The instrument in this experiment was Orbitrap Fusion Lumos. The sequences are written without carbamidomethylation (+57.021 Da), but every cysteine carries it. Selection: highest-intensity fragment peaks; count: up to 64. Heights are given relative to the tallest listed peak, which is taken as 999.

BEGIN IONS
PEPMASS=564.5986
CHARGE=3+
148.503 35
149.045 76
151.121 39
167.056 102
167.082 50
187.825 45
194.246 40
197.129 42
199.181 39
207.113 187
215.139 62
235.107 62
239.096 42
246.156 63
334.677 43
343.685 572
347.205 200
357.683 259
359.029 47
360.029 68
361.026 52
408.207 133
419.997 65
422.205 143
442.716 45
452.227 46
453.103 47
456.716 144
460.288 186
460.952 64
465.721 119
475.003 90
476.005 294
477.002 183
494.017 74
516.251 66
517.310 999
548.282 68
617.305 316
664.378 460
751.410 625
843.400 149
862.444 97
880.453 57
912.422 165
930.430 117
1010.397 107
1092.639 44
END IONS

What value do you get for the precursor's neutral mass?
Applying (m/z − 1.00728) × 3 yields 1690.774 Da.

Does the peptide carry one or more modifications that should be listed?
Yes, the peptide has phosphorylation on S5.

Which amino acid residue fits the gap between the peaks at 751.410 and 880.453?
The residue matching the gap of 129.043 is glutamate (E), residue mass 129.043.

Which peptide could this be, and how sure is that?
1) YREVS[Phospho]PESFGLTAR [confident]

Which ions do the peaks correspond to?
ion	m/z
LT-H2O internal	197.129
SF-CO internal	207.113
LT internal	215.139
SF internal	235.107
y(2)	246.156
y(3)	347.205
b(6)-H3PO4++	357.683
b(7)-H3PO4++	422.205
y(4)	460.288
b(8)-H3PO4++	465.721
y(5)	517.310
b(4)	548.282
b(5)-H3PO4	617.305
y(6)	664.378
y(7)	751.410
b(7)-H3PO4	843.400
y(8)-H2O	862.444
y(8)	880.453
b(8)-H3PO4	930.430
b(8)-H2O	1010.397